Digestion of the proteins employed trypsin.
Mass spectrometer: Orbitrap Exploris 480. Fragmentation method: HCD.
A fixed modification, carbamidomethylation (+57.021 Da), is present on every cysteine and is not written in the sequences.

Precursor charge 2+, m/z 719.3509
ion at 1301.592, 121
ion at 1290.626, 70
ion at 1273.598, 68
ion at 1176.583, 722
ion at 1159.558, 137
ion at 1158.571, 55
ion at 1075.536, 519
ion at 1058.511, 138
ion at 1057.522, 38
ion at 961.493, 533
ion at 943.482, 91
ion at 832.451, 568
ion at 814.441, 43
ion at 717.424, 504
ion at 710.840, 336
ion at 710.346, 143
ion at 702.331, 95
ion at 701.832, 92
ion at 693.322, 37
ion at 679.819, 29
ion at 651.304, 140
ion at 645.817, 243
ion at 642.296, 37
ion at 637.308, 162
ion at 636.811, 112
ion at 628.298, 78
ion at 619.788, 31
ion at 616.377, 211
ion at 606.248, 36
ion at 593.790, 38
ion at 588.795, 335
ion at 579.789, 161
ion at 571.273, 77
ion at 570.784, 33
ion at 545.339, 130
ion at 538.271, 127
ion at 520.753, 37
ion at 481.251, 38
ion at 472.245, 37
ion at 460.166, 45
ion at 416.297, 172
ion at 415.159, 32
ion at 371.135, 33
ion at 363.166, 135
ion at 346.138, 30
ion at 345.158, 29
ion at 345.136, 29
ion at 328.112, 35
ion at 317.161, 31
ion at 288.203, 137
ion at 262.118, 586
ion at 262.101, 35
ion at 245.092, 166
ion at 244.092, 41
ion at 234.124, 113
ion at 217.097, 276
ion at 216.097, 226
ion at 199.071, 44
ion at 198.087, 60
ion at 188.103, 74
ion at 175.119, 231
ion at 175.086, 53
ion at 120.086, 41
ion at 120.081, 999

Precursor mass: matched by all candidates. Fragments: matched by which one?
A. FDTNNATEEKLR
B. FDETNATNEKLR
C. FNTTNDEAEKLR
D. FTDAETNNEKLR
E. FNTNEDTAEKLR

Answer: E

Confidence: very high, 99%
Peaks accounted for: Imm-F (120.08), y1 (175.12), int. NT-CO (188.10), int. NT-H2O (198.09), int. NT (216.10), a2 (234.12), int. NE (244.09), b2-NH3 (245.09), b2 (262.12), y2 (288.20), b3-H2O (345.16), b3-NH3 (346.14), b3 (363.17), y3 (416.30), int. TNED (460.17), y8-H2O^2+ (472.25), y8^2+ (481.25), y9^2+ (538.27), y4 (545.34), y10-H2O^2+ (579.79), y10^2+ (588.80), b5 (606.25), y5 (616.38), y11-H2O^2+ (636.81), y11-NH3^2+ (637.31), y11^2+ (645.82), p-H2O^2+ (710.35), p-NH3^2+ (710.84), y6 (717.42), y7-H2O (814.44), y7 (832.45), y8-H2O (943.48), y8 (961.49), y9-H2O (1057.52), y9-NH3 (1058.51), y9 (1075.54), y10-H2O (1158.57), y10-NH3 (1159.56), y10 (1176.58), y11-NH3 (1273.60), y11 (1290.63)